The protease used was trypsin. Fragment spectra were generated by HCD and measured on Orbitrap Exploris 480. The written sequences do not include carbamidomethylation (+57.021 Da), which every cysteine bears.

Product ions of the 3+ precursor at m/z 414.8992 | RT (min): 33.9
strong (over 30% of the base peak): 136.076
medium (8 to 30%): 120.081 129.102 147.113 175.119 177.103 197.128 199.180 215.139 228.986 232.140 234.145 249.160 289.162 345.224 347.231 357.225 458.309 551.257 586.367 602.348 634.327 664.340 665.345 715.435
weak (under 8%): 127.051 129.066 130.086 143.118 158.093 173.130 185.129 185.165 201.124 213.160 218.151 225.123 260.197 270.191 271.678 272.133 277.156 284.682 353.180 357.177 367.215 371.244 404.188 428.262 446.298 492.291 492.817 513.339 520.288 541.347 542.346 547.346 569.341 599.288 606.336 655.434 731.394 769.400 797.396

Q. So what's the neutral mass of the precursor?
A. 1241.676 Da, where the mass equals 3 times (m/z − 1.00728).

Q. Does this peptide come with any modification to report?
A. No, none.

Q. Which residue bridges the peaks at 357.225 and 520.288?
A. The residue matching the gap of 163.063 is tyrosine (Y), residue mass 163.063.

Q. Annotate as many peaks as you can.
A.
y1	147.11
y2	234.15
y3	347.23
y4	446.30
b2	270.19
b3	357.23
b4	520.29
b5++	289.16
b6	634.33
b7	797.40
y1-H2O	129.10
y1-NH3	130.09
y4-NH3++	215.14
a4	492.29
a6	606.34
a7	769.40
imm Y	136.08

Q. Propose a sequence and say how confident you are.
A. RLSYGGYVLSK (high)

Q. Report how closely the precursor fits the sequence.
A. That is an error of -0.8 ppm, since the calculated m/z is 414.8996.

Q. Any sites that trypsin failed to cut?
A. 1 missed: after R1.

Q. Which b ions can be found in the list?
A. b2, b3, b4, b5, b6 and b7.

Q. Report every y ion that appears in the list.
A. y1, y2, y3 and y4.